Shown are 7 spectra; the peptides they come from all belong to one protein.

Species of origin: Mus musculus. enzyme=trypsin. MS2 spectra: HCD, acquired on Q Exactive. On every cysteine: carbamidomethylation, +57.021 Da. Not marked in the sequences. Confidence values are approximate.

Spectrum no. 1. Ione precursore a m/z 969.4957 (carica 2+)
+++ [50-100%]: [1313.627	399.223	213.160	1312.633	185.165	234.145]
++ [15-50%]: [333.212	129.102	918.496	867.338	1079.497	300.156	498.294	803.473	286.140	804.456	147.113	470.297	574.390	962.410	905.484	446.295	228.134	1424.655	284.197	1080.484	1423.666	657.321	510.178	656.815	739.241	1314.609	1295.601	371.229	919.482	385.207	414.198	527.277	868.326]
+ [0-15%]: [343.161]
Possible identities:
#1 VLADVQPCHDNDKIVSK, probability 90%
Annotation: y11 M+1 = 1313.627 | b4 = 399.223 | b2 = 213.160 | y11 = 1312.633 | a2 = 185.165 | y2 = 234.145 | y3 = 333.212 | y1-H2O = 129.102 | y8 = 918.496 | internal-LAD = 300.156 | b5 = 498.294 | y7 = 803.473 | internal-ADV = 286.140 | y1 = 147.113 | a5 = 470.297 | y5 = 574.390 | y4 = 446.295 | internal-VQ = 228.134 | b3 = 284.197 | y12-NH3 = 1423.666 | y11++ M+1 = 657.321 | internal-PCHD = 510.178 | y11++ = 656.815 | internal-PCHDND = 739.241 | y11-NH3 = 1295.601 | a4 = 371.229 | internal-ADVQ = 414.198 | internal-DVQ = 343.161

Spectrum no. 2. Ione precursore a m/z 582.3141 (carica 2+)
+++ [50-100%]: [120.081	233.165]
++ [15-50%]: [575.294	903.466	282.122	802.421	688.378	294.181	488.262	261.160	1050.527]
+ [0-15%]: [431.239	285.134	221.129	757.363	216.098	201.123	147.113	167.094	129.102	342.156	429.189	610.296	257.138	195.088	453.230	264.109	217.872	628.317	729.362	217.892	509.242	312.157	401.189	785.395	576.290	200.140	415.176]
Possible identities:
#1 IFTNISGHFK, probability 99%
Annotation: Imm-F = 120.081 | a2 = 233.165 | y5 = 575.294 | y8 = 903.466 | internal-SGH = 282.122 | y7 = 802.421 | y6 = 688.378 | y2 = 294.181 | y4 = 488.262 | b2 = 261.160 | y3 = 431.239 | internal-HF = 285.134 | internal-TN = 216.098 | internal-IS = 201.123 | y1 = 147.113 | internal-GH-CO = 167.094 | y1-H2O = 129.102 | internal-GHF = 342.156 | internal-SGHF = 429.189 | internal-HF-CO = 257.138 | internal-GH = 195.088 | internal-SGH-H2O = 264.109 | y7-NH3 = 785.395

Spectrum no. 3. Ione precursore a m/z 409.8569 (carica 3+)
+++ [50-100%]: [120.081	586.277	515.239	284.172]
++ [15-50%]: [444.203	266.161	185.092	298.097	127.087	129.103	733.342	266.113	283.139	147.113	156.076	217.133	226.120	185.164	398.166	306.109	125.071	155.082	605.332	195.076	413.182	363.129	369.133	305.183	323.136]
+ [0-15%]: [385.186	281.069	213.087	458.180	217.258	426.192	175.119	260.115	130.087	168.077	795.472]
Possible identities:
#1 DPQGPFAACHK, probability 99%
Annotation: Imm-F = 120.081 | y5 = 586.277 | y4 = 515.239 | y2 = 284.172 | y3 = 444.203 | y2-H2O = 266.161 | a2 = 185.092 | internal-CH = 298.097 | internal-GP-CO = 127.087 | y1-H2O = 129.103 | y6 = 733.342 | internal-PQG = 283.139 | y1 = 147.113 | internal-PQ = 226.120 | b4 = 398.166 | internal-GP = 155.082 | b2-H2O = 195.076 | internal-ACH = 369.133 | b3-H2O = 323.136 | b2 = 213.087 | y3-H2O = 426.192 | y1-NH3 = 130.087

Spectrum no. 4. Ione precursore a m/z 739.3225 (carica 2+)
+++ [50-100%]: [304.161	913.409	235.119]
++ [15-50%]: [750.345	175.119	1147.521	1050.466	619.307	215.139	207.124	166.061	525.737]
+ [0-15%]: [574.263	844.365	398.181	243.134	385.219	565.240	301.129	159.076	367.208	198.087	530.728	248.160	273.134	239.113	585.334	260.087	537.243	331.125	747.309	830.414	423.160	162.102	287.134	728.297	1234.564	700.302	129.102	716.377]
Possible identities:
#1 ASGDPHYMSLDER, probability 99%
Annotation: y2 = 304.161 | y7 = 913.409 | internal-PH = 235.119 | y6 = 750.345 | y1 = 175.119 | y9 = 1147.521 | y8 = 1050.466 | y5 = 619.307 | internal-PH-CO = 207.124 | y8++ = 525.737 | y9++ = 574.263 | internal-PHY = 398.181 | b6 = 565.240 | internal-HY = 301.129 | b2 = 159.076 | b3-H2O = 198.087 | internal-HY-CO = 273.134 | internal-SGD = 260.087 | a6 = 537.243 | b4 = 331.125 | y2-NH3 = 287.134 | b7 = 728.297 | a7 = 700.302
Probable co-eluting peptide: LESGMQNMSIHTK/2 at m/z 738.35, with b2 = 243.134 | y2 = 248.160 | y3 = 385.219 | y5 = 585.334 | y6 = 716.377 | y7 = 830.414

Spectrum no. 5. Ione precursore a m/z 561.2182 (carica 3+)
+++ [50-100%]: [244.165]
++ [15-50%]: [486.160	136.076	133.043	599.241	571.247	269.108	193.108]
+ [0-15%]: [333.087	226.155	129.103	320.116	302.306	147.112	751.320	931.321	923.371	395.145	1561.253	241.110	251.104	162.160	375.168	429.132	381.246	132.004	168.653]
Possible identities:
#1 HMCGLCGDYNDDPK, probability 99%
Annotation: y2 = 244.165 | b4 = 486.160 | Imm-Y = 136.076 | Imm-C(cam) = 133.043 | b5 = 599.241 | a5 = 571.247 | b2 = 269.108 | internal-CGD = 333.087 | y2-H2O = 226.155 | y1-H2O = 129.103 | y1 = 147.112 | y6 = 751.320 | b8 = 931.321 | y8 = 923.371 | a2 = 241.110 | b3 = 429.132

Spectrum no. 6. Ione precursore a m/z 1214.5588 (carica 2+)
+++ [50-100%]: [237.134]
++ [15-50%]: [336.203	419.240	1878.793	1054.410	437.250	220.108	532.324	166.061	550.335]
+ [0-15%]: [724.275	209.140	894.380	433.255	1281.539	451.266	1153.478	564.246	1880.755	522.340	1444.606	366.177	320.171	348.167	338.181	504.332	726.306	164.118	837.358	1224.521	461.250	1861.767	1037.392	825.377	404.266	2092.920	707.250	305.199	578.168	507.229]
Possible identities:
#1 VHVTLPSSYYGAVCGLCGNMDK, probability 99%
Annotation: b2 = 237.134 | b3 = 336.203 | b4-H2O = 419.240 | y17 = 1878.793 | y9 = 1054.410 | b4 = 437.250 | b5-H2O = 532.324 | b5 = 550.335 | y6 = 724.275 | a2 = 209.140 | y8 = 894.380 | y12 = 1281.539 | internal-HVTL = 451.266 | y10 = 1153.478 | y5 = 564.246 | a5 = 522.340 | y13 = 1444.606 | internal-HVT-H2O = 320.171 | internal-HVT = 338.181 | y7 = 837.358 | y11 = 1224.521 | y17-NH3 = 1861.767 | y9-NH3 = 1037.392 | y19 = 2092.920 | y6-NH3 = 707.250 | y4 = 507.229

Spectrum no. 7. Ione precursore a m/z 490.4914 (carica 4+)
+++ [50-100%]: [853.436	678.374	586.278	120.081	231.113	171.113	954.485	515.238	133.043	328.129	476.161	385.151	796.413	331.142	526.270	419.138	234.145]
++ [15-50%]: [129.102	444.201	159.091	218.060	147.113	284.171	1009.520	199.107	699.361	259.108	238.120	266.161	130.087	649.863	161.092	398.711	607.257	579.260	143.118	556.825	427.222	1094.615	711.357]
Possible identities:
#1 EFCGLITSPTGPLAACHK, probability 99%
Annotation: y8 = 853.436 | y5 = 586.278 | Imm-F = 120.081 | internal-GL = 171.113 | y9 = 954.485 | y4 = 515.238 | Imm-C(cam) = 133.043 | b4-H2O = 476.161 | y7 = 796.413 | internal-CGL = 331.142 | y10++ = 526.270 | b3-H2O = 419.138 | y1-H2O = 129.102 | y3 = 444.201 | internal-CG = 218.060 | y1 = 147.113 | y2 = 284.171 | internal-PT = 199.107 | y6 = 699.361 | b2-H2O = 259.108 | y2-H2O = 266.161 | y1-NH3 = 130.087 | y7++ = 398.711 | b5 = 607.257 | a5 = 579.260 | internal-GL-CO = 143.118 | y8++ = 427.222

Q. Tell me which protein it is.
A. Mucin-2 (Fcgbpl1, E9PVG8).